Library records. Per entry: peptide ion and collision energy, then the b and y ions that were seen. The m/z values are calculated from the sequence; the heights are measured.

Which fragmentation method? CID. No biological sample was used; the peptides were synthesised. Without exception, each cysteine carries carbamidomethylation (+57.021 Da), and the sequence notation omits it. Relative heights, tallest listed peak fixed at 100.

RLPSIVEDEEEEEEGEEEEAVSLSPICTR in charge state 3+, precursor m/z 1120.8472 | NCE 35
{436.197, 4} "y(3)"
{549.281, 2} "y(4)"
{567.361, 2} "b(5)"
{646.334, 60} "y(5)"
{649.317, 2} "b(11)^2"
{666.430, 2} "b(6)"
{733.366, 100} "y(6)"
{795.472, 1} "b(7)"
{838.893, 1} "y(15)^2"
{842.881, 1} "b(14)^2"
{846.450, 22} "y(7)"
{903.415, 2} "y(16)^2"
{910.499, 3} "b(8)"
{933.482, 86} "y(8)"
{935.913, 13} "b(16)^2"
{1000.434, 5} "b(17)^2"
{1032.551, 18} "y(9)"
{1039.542, 2} "b(9)"
{1064.956, 9} "b(18)^2"
{1103.588, 14} "y(10)"
{1129.477, 1} "b(19)^2"
{1164.995, 22} "b(20)^2"
{1168.584, 3} "b(10)"
{1214.530, 87} "b(21)^2"
{1232.630, 4} "y(11)"
{1258.046, 22} "b(22)^2"
{1283.535, 1} "y(22)^2"
{1297.627, 7} "b(11)"
{1314.588, 74} "b(23)^2"
{1358.104, 78} "b(24)^2"
{1361.673, 5} "y(12)"
{1397.590, 2} "y(24)^2"
{1406.630, 2} "b(25)^2"
{1426.670, 4} "b(12)"
{1454.132, 4} "y(25)^2"
{1463.172, 11} "b(26)^2"
{1490.716, 2} "y(13)"
{1543.188, 2} "b(27)^2"
{1546.175, 1} "y(27)^2"
{1555.712, 1} "b(13)"
{1593.711, 2} "b(28)^2"
{1684.755, 1} "b(14)"
{1870.819, 2} "b(16)"

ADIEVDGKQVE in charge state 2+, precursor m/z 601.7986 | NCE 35
{247.129, 11} "y(2)"
{300.155, 5} "b(3)"
{375.187, 3} "y(3)"
{429.198, 13} "b(4)"
{478.738, 26} "b(9)^2"
{503.282, 3} "y(4)"
{508.767, 16} "y(9)^2"
{528.266, 100} "b(5)"
{560.304, 18} "y(5)"
{566.280, 2} "y(10)^2"
{643.293, 12} "b(6)"
{675.331, 45} "y(6)"
{700.315, 3} "b(7)"
{774.399, 28} "y(7)"
{828.410, 14} "b(8)"
{903.442, 15} "y(8)"
{956.468, 51} "b(9)"
{1016.526, 1} "y(9)"
{1055.537, 74} "b(10)"

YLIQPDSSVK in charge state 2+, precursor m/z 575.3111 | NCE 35
{277.155, 48} "b(2)"
{333.213, 1} "y(3)"
{390.239, 18} "b(3)"
{420.245, 4} "y(4)"
{437.237, 29} "y(8)^2"
{493.779, 3} "y(9)^2"
{518.297, 26} "b(4)"
{535.272, 2} "y(5)"
{632.325, 100} "y(6)"
{730.377, 2} "b(6)"
{760.384, 50} "y(7)"
{817.409, 2} "b(7)"
{873.468, 70} "y(8)"
{986.552, 2} "y(9)"
{1003.509, 3} "b(9)"

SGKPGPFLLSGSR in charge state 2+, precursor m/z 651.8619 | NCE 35
{273.156, 4} "b(3)"
{370.208, 1} "b(4)"
{406.204, 3} "y(4)"
{427.230, 2} "b(5)"
{438.751, 3} "y(8)^2"
{515.788, 18} "y(10)^2"
{519.289, 3} "y(5)"
{579.835, 15} "y(11)^2"
{632.373, 2} "y(6)"
{784.435, 1} "b(8)"
{876.494, 7} "y(8)"
{897.519, 1} "b(9)"
{933.515, 6} "y(9)"
{1030.568, 100} "y(10)"

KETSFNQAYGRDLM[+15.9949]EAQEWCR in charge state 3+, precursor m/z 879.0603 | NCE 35
{521.229, 14} "y(3)"
{641.812, 3} "b(11)^2"
{650.271, 8} "y(4)"
{699.326, 19} "b(12)^2"
{707.336, 3} "b(6)"
{755.868, 8} "b(13)^2"
{778.330, 11} "y(5)"
{783.843, 22} "y(12)^2"
{829.386, 8} "b(14)^2"
{835.394, 8} "b(7)"
{849.367, 28} "y(6)"
{865.375, 17} "y(13)^2"
{900.893, 19} "y(14)^2"
{906.432, 6} "b(8)"
{929.425, 6} "b(16)^2"
{964.923, 14} "y(15)^2"
{978.410, 8} "y(7)"
{993.455, 6} "b(17)^2"
{1021.944, 31} "y(16)^2"
{1057.976, 14} "b(18)^2"
{1069.495, 6} "b(9)"
{1095.478, 19} "y(17)^2"
{1125.445, 6} "y(8)"
{1126.516, 3} "b(10)"
{1138.994, 33} "y(18)^2"
{1151.016, 3} "b(19)^2"
{1189.518, 100} "y(19)^2"
{1231.031, 6} "b(20)^2"
{1238.529, 11} "y(9)"
{1254.039, 83} "y(20)^2"

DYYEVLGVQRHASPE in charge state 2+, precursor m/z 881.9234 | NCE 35
{279.098, 1} "b(2)"
{332.145, 4} "y(3)"
{442.161, 3} "b(3)"
{540.241, 3} "y(5)"
{571.203, 9} "b(4)"
{596.825, 3} "y(11)^2"
{661.347, 2} "y(12)^2"
{670.272, 10} "b(5)"
{680.836, 15} "b(11)^2"
{696.342, 10} "y(6)"
{716.354, 33} "b(12)^2"
{742.878, 4} "y(13)^2"
{759.870, 100} "b(13)^2"
{783.356, 6} "b(6)"
{808.397, 12} "b(14)^2"
{824.401, 30} "y(7)"
{840.377, 7} "b(7)"
{923.469, 6} "y(8)"
{939.446, 5} "b(8)"
{980.491, 35} "y(9)"
{1093.575, 22} "y(10)"
{1192.643, 5} "y(11)"
{1223.605, 11} "b(10)"
{1321.686, 2} "y(12)"
{1360.664, 6} "b(11)"
{1431.702, 12} "b(12)"
{1518.734, 13} "b(13)"

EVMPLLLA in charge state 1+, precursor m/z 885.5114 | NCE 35
{526.360, 46} "y(5)"
{570.296, 4} "b(5)"
{657.400, 12} "y(6)"
{683.380, 57} "b(6)"
{796.464, 100} "b(7)"

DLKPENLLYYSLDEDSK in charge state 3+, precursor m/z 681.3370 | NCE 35
{229.118, 2} "b(2)"
{234.145, 7} "y(2)"
{349.172, 10} "y(3)"
{357.213, 22} "b(3)"
{397.182, 3} "y(7)^2"
{405.721, 19} "b(7)^2"
{454.266, 5} "b(4)"
{462.263, 52} "b(8)^2"
{478.214, 43} "y(4)"
{543.795, 64} "b(9)^2"
{560.246, 64} "y(9)^2"
{583.309, 3} "b(5)"
{593.241, 86} "y(5)"
{616.788, 24} "y(10)^2"
{625.327, 54} "b(10)^2"
{668.843, 47} "b(11)^2"
{673.330, 5} "y(11)^2"
{697.352, 12} "b(6)"
{706.325, 54} "y(6)"
{725.385, 27} "b(12)^2"
{730.351, 41} "y(12)^2"
{782.898, 28} "b(13)^2"
{793.357, 100} "y(7)"
{810.436, 60} "b(7)"
{843.399, 5} "y(14)^2"
{847.420, 20} "b(14)^2"
{904.933, 28} "b(15)^2"
{907.446, 6} "y(15)^2"
{923.520, 68} "b(8)"
{948.449, 18} "b(16)^2"
{956.421, 88} "y(8)"
{1086.583, 29} "b(9)"
{1119.484, 61} "y(9)"
{1232.568, 3} "y(10)"
{1249.646, 3} "b(10)"
{1336.678, 1} "b(11)"